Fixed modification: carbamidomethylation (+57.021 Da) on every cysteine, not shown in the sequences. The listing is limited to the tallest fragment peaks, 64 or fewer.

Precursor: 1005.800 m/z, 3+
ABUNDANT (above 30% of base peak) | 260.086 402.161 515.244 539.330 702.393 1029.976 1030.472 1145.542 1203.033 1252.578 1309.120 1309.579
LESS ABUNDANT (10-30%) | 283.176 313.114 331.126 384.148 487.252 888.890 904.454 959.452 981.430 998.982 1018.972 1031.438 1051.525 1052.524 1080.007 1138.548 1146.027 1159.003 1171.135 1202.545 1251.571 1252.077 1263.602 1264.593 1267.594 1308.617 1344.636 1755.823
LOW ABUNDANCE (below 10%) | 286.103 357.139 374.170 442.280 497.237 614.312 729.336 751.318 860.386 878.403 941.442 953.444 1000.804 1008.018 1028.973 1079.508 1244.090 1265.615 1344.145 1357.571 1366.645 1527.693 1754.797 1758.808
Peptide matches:
  SGDAAIVDMLSGKPM[Oxidation]CVESFSDYPPLGR (uncertain)
  SGDAAIVDM[Oxidation]LSGKPMCVESFSDYPPLGR (uncertain)
Protein's organism: Cricetulus griseus | Precursor neutral mass: 3014.378 Da
Assignments (first sequence): 442.280 -> y4, 539.330 -> y5, 702.393 -> y6, 904.454 -> y8, 1051.525 -> y9, 1138.548 -> y10, 1267.594 -> y11, 1366.645 -> y12, 260.086 -> b3, 331.126 -> b4, 402.161 -> b5, 515.244 -> b6, 614.312 -> b7, 729.336 -> b8, 860.386 -> b9, 941.442 -> y16-17^2+, 313.114 -> b4-18, 384.148 -> b5-18, 497.237 -> b6-18, 374.170 -> a5, 487.252 -> a6, 283.176 -> GKP internal, 1052.524 -> y9 iso1

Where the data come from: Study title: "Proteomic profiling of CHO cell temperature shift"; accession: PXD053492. The sample material stems from Cricetulus griseus. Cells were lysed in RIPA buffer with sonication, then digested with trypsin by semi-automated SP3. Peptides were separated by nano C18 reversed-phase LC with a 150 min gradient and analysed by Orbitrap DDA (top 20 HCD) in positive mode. Experimental condition: strain: CHO-K1 (monoclonal antibody producing); material: cells; medium: SFM-II; treatment: 37 °C (no shift). The sample was digested using trypsin. Spectra from Orbitrap Eclipse, fragmentation method HCD.